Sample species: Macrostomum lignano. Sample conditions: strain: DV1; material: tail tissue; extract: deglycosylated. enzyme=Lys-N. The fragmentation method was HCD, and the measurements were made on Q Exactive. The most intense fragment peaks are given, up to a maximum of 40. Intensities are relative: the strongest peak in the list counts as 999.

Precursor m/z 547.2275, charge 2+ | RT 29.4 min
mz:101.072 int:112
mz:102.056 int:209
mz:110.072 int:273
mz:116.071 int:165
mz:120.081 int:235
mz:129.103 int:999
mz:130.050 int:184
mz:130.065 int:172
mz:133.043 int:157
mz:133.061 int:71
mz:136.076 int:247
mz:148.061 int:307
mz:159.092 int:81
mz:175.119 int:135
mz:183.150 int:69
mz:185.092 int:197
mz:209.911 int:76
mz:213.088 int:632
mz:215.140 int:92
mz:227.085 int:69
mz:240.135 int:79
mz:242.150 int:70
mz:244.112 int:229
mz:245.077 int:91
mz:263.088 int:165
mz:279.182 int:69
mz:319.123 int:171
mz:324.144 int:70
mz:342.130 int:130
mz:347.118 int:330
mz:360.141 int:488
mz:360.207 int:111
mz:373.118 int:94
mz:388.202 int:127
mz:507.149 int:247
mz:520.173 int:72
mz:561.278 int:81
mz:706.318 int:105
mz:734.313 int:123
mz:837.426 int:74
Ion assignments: 148.061 y(1) | 263.088 y(2) | 360.141 y(3) | 520.173 y(4) | 388.202 b(3) | 734.313 b(5) | 130.050 y(1)-H2O | 245.077 y(2)-H2O | 342.130 y(3)-H2O | 360.207 a(3) | 706.318 a(5) | 373.118 int C(cam)PD | 507.149 int C(cam)WC(cam) | 102.056 immonium E | 133.043 immonium C(cam) | 159.092 immonium W
Proposed peptide: KVC(cam)WC(cam)PDE (prob. 0.99)
Modifications: carbamidomethylation on C3 and carbamidomethylation on C5
Molecular formula: C46H68N12O15S2
Error: +3.3 ppm
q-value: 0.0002
Residues whose order the peaks leave open: K1-C3